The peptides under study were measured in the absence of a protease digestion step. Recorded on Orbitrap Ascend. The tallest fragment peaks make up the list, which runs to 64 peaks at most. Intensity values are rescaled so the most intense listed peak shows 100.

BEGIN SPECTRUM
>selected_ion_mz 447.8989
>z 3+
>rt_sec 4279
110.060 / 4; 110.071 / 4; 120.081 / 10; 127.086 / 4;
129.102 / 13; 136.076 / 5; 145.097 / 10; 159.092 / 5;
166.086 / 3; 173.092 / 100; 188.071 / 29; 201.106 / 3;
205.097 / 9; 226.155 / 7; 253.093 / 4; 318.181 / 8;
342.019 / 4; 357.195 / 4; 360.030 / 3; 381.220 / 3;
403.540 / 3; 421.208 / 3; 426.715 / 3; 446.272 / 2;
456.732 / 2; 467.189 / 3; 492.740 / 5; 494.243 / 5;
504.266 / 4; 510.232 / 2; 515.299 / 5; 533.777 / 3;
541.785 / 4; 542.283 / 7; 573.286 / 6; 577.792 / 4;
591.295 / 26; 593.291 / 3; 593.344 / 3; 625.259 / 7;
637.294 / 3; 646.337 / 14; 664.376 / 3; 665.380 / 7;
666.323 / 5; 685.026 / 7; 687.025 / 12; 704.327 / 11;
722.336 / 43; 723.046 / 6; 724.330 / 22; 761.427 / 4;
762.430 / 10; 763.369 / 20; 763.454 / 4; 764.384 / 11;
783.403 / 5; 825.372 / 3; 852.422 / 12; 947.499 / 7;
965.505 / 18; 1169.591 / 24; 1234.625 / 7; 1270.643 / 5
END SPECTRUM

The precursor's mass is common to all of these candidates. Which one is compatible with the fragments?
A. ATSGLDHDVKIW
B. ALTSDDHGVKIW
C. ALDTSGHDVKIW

Chosen: A (ATSGLDHDVKIW). For the b and y ions, the match counts are 8 for A, 4 for B and 4 for C.

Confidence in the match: 99%
Fragment assignments: 205.10 is y1; 318.18 is y2; 446.27 is y3; 456.73 is y7^2; 541.79 is y9^2; 1169.59 is y10; 1270.64 is y11; 173.09 is b2; 504.27 is y8-H2O^2; 145.10 is a2; 467.19 is internal-DHDV; 110.07 is imm H; 159.09 is imm W